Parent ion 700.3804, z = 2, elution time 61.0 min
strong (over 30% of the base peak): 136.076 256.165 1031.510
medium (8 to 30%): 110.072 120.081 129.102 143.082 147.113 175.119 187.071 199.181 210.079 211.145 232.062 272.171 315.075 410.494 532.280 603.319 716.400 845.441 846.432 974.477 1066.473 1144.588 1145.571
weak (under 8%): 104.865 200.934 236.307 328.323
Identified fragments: 175.12: y1 +R | 532.28: y6 | 603.32: y7 +A | 716.40: y8 +L | 845.44: y9 +E | 974.48: y10 +E | 1031.51: y11 +G | 1144.59: y12 +L | 143.08: b2 +AA | 256.17: b3 +L | 187.07: int(GE)
Candidate: AALLGEELASAAGAR
Confidence: 0.99
Mods: none
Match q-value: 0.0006
From protein: Calcium-binding and coiled-coil domain-containing protein 1 (Calcoco1, Q8CGU1)
Organism: Mus musculus
Precursor neutral mass: 1398.746 Da
Stretches of unproven order: S10-A14

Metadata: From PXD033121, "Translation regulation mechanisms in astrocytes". The analysed material came from Mus musculus. Enzymatic digestion was performed using trypsin. MS2 spectra: HCD, acquired on Q Exactive HF.